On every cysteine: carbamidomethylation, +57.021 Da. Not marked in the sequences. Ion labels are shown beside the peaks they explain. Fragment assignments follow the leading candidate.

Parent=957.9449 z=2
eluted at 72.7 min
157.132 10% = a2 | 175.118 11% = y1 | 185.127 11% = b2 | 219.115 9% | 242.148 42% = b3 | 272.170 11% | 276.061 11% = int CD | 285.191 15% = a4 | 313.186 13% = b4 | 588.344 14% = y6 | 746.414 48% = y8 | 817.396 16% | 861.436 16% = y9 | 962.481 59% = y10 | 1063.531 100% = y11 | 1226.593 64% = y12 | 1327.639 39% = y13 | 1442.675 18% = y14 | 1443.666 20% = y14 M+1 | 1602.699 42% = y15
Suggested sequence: LAGACDTYTTDASGLAATR
P(correct): 99%
Formula: C78H127N23O31S
Cleavages seen: 12 of 18
Observed mass: 1913.875 Da
Specificity: one end was not made by the enzyme
Residues the ladder does not order: L1-A2, A12-S13, G14-T18

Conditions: Digested with trypsin. The instrument used was Q Exactive.